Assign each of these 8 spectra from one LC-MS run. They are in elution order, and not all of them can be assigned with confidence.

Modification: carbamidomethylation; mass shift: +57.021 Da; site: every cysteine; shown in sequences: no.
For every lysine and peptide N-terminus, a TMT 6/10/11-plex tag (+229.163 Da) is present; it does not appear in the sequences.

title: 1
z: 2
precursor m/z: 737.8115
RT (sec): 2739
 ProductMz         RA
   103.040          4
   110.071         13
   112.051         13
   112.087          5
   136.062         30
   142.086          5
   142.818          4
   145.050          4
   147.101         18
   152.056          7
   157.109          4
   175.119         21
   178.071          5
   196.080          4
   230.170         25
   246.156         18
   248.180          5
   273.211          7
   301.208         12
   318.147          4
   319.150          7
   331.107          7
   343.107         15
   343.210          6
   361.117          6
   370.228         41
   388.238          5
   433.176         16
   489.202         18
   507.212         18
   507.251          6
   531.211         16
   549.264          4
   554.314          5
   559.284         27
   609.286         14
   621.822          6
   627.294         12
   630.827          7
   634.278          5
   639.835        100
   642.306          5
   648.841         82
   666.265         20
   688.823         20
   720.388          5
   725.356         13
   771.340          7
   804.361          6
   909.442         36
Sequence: AS(ph)PSPS(ph)PSEAR
Conf.: probable, 90%
Monoisotopic mass: 1473.6105 Da; Bonds covered: 4 of 10; Precursor neutral mass: 1473.608 Da
Assigned peaks: 112.087 [Imm-R-NH3]; 157.109 [y1-H2O]; 175.119 [y1]; 230.170 [cleaved tag]; 246.156 [y2]; 273.211 [a1]; 301.208 [b1]; 370.228 [b2-H3PO4]; 554.314 [b4-H3PO4]; 559.284 [y5]; 634.278 [b4-H2O]; 688.823 [prec-H3PO4++]; 725.356 [y7-H3PO4]; 909.442 [y9-H3PO4]

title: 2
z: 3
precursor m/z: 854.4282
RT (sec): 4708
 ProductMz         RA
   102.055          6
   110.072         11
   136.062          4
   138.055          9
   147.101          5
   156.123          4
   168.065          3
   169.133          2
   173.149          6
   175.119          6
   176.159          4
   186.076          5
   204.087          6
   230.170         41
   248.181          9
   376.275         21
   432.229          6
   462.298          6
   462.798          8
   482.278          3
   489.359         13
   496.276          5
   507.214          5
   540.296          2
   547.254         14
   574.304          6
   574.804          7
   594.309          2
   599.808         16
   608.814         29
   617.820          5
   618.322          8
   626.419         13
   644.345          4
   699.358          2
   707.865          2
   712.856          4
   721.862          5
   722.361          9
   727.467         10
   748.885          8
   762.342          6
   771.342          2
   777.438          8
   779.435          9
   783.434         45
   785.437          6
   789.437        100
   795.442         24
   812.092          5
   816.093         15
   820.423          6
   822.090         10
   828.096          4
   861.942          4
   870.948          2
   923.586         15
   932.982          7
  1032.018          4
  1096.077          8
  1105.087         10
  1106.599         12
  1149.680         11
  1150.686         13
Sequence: SDDSKSS(ph)S(ph)PEPVTHLK
Conf.: uncertain, 55%
Could also be: SDDSKS(ph)SS(ph)PEPVTHLK - outside chance, 35%
Precursor neutral mass: 2560.263 Da
Assigned peaks (best match): 102.055 [Imm-E]; 110.072 [Imm-H]; 230.170 [cleaved tag]; 376.275 [y1]; 432.229 [b2]; 462.298 [y6++]; 489.359 [y2]; 496.276 [b5++]; 547.254 [b3]; 574.304 [b7-H3PO4++]; 574.804 [b7-H3PO4++ M+1]; 626.419 [y3]; 727.467 [y4]; 923.586 [y6]; 1149.680 [y8]; 1150.686 [y8 M+1]

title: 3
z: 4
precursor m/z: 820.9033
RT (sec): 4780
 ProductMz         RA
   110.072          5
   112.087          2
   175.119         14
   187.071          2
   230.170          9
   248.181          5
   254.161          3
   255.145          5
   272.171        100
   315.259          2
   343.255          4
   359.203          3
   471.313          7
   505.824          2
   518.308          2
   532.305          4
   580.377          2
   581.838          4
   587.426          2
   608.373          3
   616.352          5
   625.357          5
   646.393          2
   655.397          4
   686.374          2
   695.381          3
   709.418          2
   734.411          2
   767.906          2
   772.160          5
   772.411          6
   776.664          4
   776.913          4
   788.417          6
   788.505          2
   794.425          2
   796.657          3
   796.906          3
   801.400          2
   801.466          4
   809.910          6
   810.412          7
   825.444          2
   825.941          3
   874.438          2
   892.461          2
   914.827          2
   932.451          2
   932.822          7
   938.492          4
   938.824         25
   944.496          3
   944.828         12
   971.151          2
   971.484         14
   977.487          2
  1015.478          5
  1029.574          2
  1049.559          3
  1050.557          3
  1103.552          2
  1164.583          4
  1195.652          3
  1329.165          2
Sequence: LQHTGPADDGATRS(ph)PS(ph)IDSIQKDPR
Conf.: uncertain, 40%
Could also be: LQHTGPADDGATRS(ph)PSIDS(ph)IQKDPR - outside chance, 35%; something unlisted - outside chance, 25%
Precursor neutral mass: 3279.584 Da
Assigned peaks (best match): 110.072 [Imm-H]; 112.087 [Imm-R-NH3]; 175.119 [y1]; 187.071 [internal-AD]; 230.170 [cleaved tag]; 254.161 [y2-H2O]; 255.145 [y2-NH3]; 272.171 [y2]; 315.259 [a1]; 343.255 [b1]; 471.313 [b2]; 580.377 [a3]; 608.373 [b3]; 709.418 [b4]; 809.910 [b14-H3PO4++]; 810.412 [b14-H3PO4++ M+1]; 1049.559 [b8]; 1050.557 [b8 M+1]; 1164.583 [b9]

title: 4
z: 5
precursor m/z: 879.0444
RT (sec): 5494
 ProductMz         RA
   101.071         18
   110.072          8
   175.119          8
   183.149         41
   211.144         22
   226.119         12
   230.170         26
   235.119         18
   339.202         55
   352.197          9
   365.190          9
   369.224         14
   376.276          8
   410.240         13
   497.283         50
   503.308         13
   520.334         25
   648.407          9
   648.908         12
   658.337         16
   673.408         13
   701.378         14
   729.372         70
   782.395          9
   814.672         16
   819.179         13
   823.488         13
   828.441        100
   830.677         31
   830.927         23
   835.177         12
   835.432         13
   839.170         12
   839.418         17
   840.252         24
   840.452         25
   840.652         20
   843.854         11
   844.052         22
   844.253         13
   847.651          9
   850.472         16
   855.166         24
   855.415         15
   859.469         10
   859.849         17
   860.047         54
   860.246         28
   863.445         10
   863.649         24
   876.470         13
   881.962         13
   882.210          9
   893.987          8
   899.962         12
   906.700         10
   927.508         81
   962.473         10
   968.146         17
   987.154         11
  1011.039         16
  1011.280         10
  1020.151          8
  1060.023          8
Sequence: QENGAVVPLQAGDGEEGPAPQPHS(ph)PPSTKTPPANGAPPR
Conf.: outside chance, 30%
Could also be: QENGAVVPLQAGDGEEGPAPQPHSPPSTKT(ph)PPANGAPPR - outside chance, 20%; QENGAVVPLQAGDGEEGPAPQPHSPPS(ph)TKTPPANGAPPR - outside chance, 5%; something unlisted - uncertain, 45%
Precursor neutral mass: 4390.186 Da
Assigned peaks (best match): 101.071 [Imm-Q]; 110.072 [Imm-H]; 175.119 [y1]; 226.119 [internal-GPA]; 230.170 [cleaved tag]; 339.202 [internal-PLQ]; 352.197 [y3-NH3]; 369.224 [y3]; 410.240 [internal-PLQA]; 497.283 [y5]; 658.337 [b4]; 701.378 [a5]; 729.372 [b5]; 828.441 [b6]; 850.472 [y15-NH3++]; 876.470 [y9]; 927.508 [b7]

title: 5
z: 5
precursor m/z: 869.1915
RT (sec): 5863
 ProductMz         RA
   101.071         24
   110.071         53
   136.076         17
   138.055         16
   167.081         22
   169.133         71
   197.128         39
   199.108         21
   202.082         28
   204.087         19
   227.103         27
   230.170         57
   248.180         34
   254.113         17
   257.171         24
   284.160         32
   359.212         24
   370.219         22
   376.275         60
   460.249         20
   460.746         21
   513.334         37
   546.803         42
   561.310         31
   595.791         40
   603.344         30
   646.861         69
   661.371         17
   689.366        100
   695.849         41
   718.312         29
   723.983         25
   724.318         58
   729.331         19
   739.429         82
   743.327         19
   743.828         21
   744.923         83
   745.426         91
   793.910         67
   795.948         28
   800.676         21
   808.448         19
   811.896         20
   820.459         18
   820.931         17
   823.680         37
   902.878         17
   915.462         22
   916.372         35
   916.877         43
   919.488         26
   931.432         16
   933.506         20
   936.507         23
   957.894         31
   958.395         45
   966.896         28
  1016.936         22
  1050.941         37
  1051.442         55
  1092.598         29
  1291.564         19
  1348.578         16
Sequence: ETTQPETCDGHGCETVS(ph)PSNSATPVSLGVQS(ph)PEHK
Conf.: favoured, 70%
Could also be: ETTQPETCDGHGCETVSPSNSAT(ph)PVSLGVQS(ph)PEHK - outside chance, 15%; ETTQPETCDGHGCETVSPSNS(ph)ATPVSLGVQS(ph)PEHK - outside chance, 5%
Precursor neutral mass: 4340.921 Da
Assigned peaks (best match): 101.071 [Imm-Q]; 110.071 [Imm-H]; 169.133 [internal-PV-CO]; 197.128 [internal-PV]; 199.108 [internal-TP]; 202.082 [internal-SN]; 227.103 [internal-PE]; 230.170 [cleaved tag]; 257.171 [y2++]; 284.160 [internal-PVS]; 359.212 [b1]; 370.219 [y4++]; 376.275 [y1]; 513.334 [y2]; 546.803 [y8-H3PO4++]; 561.310 [b3]; 595.791 [y8++]; 603.344 [y9-H3PO4++]; 646.861 [y10-H3PO4++]; 661.371 [a4]; 689.366 [b4]; 695.849 [y10++]; 739.429 [y4]; 743.327 [b11++]; 743.828 [b11++ M+1]; 744.923 [y12-H3PO4++]; 745.426 [y12-H3PO4++ M+1]; 793.910 [y12++]; 808.448 [y5-H3PO4]; 915.462 [b6]; 916.372 [b14++]; 916.877 [b14++ M+1]; 936.507 [y6-H3PO4]; 957.894 [b15-H2O++]; 958.395 [b15-H2O++ M+1]; 966.896 [b15++]; 1050.941 [b17-H3PO4++]; 1051.442 [b17-H3PO4++ M+1]; 1092.598 [y8-H3PO4]; 1291.564 [b9]; 1348.578 [b10]

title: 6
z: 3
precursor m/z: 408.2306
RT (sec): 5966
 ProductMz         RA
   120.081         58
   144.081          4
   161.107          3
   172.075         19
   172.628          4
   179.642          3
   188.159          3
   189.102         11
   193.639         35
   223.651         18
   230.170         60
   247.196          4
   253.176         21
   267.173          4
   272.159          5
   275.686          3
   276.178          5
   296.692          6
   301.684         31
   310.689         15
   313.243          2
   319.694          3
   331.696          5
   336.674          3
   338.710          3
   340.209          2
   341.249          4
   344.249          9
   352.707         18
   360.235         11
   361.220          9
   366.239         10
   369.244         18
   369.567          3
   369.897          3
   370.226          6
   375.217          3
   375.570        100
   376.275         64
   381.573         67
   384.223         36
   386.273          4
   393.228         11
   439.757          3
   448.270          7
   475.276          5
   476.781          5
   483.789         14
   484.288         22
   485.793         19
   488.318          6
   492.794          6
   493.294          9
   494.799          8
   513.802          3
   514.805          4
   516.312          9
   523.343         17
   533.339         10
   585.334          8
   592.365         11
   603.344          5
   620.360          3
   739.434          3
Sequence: RFSSNLNR
Conf.: uncertain, 40%
Could also be: something unlisted - uncertain, 60%
Precursor neutral mass: 1221.670 Da
Assigned peaks: 120.081 [Imm-F]; 193.639 [b1++]; 230.170 [cleaved tag]; 267.173 [b2++]; 301.684 [b3-H2O++]; 310.689 [b3++]; 336.674 [y6-H2O++]; 386.273 [b1]; 516.312 [b2-NH3]; 533.339 [b2]; 603.344 [b3-NH3]

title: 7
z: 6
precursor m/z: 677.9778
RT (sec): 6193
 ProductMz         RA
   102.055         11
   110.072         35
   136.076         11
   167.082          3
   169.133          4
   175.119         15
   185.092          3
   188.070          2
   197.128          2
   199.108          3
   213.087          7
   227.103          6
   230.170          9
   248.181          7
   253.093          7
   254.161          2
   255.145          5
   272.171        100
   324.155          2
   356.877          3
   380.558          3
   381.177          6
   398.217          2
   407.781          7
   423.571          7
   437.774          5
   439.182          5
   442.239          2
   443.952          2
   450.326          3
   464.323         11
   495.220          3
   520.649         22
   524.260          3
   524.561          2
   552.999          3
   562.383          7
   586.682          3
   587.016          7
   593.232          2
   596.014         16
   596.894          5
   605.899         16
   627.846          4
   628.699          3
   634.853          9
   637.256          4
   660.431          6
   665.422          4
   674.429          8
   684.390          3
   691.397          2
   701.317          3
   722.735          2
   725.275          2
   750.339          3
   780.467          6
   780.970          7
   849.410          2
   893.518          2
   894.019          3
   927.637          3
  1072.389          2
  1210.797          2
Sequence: KVQIPVSHPDPEPVS(ph)DNEDDSY(ph)DEEVHDPR
Conf.: outside chance, 35%
Could also be: KVQIPVSHPDPEPVSDNEDDS(ph)Y(ph)DEEVHDPR - outside chance, 30%; KVQIPVSHPDPEPVS(ph)DNEDDS(ph)YDEEVHDPR - outside chance, 25%
Precursor neutral mass: 4061.823 Da
Assigned peaks (best match): 102.055 [Imm-E]; 110.072 [Imm-H]; 136.076 [Imm-Y]; 169.133 [internal-PV-CO]; 175.119 [y1]; 185.092 [internal-PD-CO]; 197.128 [internal-PV]; 199.108 [internal-PE-CO]; 213.087 [internal-PD]; 227.103 [internal-PE]; 230.170 [cleaved tag]; 253.093 [internal-HD]; 254.161 [y2-H2O]; 255.145 [y2-NH3]; 272.171 [y2]; 324.155 [internal-PEP]; 407.781 [b3++]; 439.182 [internal-PDPE]; 464.323 [b4++]; 495.220 [internal-EEVH]; 520.649 [b10+++]; 524.260 [y4]; 552.999 [b11+++]; 562.383 [b6++]; 596.014 [b12+++]; 596.894 [b7-H2O++]; 605.899 [b7++]; 665.422 [b8-H2O++]; 674.429 [b8++]; 780.467 [b10++]; 780.970 [b10++ M+1]; 893.518 [b12++]; 894.019 [b12++ M+1]; 927.637 [b4]; 1210.797 [b7]

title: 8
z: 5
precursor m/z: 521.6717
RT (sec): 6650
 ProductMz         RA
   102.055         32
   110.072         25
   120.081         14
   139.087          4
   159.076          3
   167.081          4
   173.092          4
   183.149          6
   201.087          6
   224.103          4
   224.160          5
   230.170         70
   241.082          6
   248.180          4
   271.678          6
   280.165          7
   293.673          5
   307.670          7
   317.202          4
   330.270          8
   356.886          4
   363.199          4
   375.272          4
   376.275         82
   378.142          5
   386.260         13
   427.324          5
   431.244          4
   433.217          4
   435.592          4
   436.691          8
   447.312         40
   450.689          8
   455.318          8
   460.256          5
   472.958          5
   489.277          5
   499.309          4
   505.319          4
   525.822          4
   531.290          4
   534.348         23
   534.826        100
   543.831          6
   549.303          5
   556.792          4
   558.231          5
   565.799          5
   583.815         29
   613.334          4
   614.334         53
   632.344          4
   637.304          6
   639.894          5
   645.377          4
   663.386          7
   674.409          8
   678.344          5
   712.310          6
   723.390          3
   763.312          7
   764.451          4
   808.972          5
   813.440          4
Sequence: SLS(ph)DPKPLS(ph)PTAEESAK
Conf.: probable, 95%
Monoisotopic mass: 2603.3105 Da; Bonds covered: 9 of 16; Precursor neutral mass: 2603.322 Da
Assigned peaks: 102.055 [Imm-E]; 159.076 [internal-SA]; 173.092 [internal-TA]; 201.087 [internal-AE]; 224.160 [y2++]; 230.170 [cleaved tag]; 317.202 [b1]; 376.275 [y1]; 378.142 [internal-PLS(ph)]; 427.324 [internal-PK-CO]; 447.312 [y2]; 455.318 [internal-PK]; 499.309 [b3-H3PO4]; 531.290 [y8++]; 534.348 [y3]; 534.826 [b6-H3PO4++]; 565.799 [y9-H3PO4++]; 583.815 [b6++]; 614.334 [b4-H3PO4]; 632.344 [b7++]; 639.894 [b8-H3PO4++]; 645.377 [y4-H2O]; 663.386 [y4]; 712.310 [b4]; 723.390 [b9-H3PO4++]

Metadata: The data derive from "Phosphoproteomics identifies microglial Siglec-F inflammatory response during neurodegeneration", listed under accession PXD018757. Source species: Mus musculus. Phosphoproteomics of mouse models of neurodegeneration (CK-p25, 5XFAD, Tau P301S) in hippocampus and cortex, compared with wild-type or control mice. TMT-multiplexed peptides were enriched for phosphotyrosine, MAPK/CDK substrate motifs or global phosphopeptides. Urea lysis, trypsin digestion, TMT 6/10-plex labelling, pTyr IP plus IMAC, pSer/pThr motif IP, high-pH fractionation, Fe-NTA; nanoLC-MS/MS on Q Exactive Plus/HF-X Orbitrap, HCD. Experimental condition: method: TMT labelled, phosphopeptide enrichment, LC-MS/MS. Proteins were proteolysed with trypsin. Peptide fragmentation: HCD.